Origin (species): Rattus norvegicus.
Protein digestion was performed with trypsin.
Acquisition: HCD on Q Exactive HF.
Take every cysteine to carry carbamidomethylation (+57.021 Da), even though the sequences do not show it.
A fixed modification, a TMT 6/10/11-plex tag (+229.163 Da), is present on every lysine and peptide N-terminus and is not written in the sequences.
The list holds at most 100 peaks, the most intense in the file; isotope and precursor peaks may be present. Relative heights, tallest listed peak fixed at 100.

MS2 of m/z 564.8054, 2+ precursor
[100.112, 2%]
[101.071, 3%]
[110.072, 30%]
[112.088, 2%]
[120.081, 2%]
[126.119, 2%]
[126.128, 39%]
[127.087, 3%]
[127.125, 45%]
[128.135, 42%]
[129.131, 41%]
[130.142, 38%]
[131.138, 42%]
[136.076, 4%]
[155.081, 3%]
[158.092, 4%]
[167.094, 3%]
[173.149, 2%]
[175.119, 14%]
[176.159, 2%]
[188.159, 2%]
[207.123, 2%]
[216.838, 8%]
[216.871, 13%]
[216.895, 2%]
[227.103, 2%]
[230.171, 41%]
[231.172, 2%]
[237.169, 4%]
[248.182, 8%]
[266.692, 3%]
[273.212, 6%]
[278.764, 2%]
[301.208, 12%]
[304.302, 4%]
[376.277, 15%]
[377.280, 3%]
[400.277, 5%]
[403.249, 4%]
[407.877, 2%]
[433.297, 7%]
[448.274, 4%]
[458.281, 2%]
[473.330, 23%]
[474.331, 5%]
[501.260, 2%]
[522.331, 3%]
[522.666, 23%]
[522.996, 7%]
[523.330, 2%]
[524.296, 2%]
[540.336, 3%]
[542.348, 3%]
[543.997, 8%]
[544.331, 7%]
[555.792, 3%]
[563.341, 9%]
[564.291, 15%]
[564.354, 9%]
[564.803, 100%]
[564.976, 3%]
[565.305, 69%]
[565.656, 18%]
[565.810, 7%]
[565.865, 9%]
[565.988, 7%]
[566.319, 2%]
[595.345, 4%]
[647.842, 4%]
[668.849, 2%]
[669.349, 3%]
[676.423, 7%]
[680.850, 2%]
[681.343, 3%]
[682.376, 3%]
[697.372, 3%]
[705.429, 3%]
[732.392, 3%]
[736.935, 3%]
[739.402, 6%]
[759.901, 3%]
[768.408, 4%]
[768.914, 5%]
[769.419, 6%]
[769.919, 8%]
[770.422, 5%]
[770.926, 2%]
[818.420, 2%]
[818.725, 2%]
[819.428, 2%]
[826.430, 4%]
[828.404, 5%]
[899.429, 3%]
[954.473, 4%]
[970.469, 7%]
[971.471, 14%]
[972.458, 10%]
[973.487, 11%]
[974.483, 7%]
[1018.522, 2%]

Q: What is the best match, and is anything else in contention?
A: AFFSGSQR
Estimated confidence: 99%

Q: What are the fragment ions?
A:
- Q immonium, 101.071
- R-17 immonium, 112.088
- F immonium, 120.081
- tag reporter, 126.119
- tag reporter, 126.128
- tag reporter, 127.125
- tag reporter, 128.135
- tag reporter, 129.131
- tag reporter, 130.142
- tag reporter, 131.138
- y1-17, 158.092
- y1, 175.119
- tag ion, 230.171
- tag ion M+1, 231.172
- a1, 273.212
- b1, 301.208
- b2, 448.274
- parent-18^2, 555.792
- parent^2, 564.803
- parent^2 M+1, 565.305
- parent^2 M+2, 565.810
- b3, 595.345
- y6, 681.343
- b4, 682.376
- b5, 739.402
- b6, 826.430
- y7, 828.404

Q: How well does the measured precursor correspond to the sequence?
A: The calculated m/z equals 564.8036; accordingly, the error equals +3.2 ppm.

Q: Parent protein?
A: Glucosidase II alpha subunit (Ganab, D3ZAN3), residues 625 to 632 (other genes whose proteins hold it: 1).